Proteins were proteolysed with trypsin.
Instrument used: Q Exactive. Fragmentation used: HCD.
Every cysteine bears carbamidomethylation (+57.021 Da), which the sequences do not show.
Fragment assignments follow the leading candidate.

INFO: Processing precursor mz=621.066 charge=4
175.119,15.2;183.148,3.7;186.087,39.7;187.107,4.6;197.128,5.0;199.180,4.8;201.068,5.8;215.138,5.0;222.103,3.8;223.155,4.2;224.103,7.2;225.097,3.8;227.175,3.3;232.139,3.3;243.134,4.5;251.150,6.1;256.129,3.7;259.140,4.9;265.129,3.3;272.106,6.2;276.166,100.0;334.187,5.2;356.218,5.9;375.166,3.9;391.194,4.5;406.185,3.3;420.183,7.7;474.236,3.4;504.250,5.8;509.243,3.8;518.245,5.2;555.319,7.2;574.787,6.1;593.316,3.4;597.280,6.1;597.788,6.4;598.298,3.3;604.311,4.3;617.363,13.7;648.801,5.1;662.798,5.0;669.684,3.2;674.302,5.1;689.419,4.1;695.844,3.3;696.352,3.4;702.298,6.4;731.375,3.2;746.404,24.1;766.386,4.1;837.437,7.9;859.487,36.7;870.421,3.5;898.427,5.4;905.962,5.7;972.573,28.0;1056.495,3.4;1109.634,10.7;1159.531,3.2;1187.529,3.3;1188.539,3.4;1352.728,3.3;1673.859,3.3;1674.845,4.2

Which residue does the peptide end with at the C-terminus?
Arginine (R).

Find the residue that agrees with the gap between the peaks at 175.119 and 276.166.
They sit 101.047 apart, and that matches threonine (T) (residue mass 101.048).

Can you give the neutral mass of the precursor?
Taking the proton mass 1.00728 off the m/z and then multiplying by 4 gives 2480.235 Da.

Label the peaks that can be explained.
175.12 [y1] | 186.09 [b2] | 197.13 [int. PV] | 199.18 [int. LI-CO] | 215.14 [int. IE-CO] | 223.16 [int. HL-CO] | 225.10 [int. HS] | 227.18 [int. LI] | 243.13 [int. IE] | 251.15 [int. HL] | 256.13 [int. SAP] | 259.14 [y2-NH3] | 276.17 [y2] | 334.19 [int. PVH] | 356.22 [int. LIE] | 391.19 [y3] | 555.32 [y9++] | 604.31 [y15+++] | 617.36 [y5] | 669.68 [y17+++] | 746.40 [y6] | 837.44 [y14++] | 859.49 [y7] | 905.96 [y15++] | 972.57 [y8] | 1109.63 [y9] | 1352.73 [y11] | 1673.86 [y14]

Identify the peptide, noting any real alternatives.
GQMSAPVHSSFGWHLIELLDTR (99%)

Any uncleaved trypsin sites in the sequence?
The peptide contains none.

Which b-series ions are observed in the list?
b2.

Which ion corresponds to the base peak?
The ion y2 accounts for m/z 276.166: the last 2 residues (TR), charge 1+.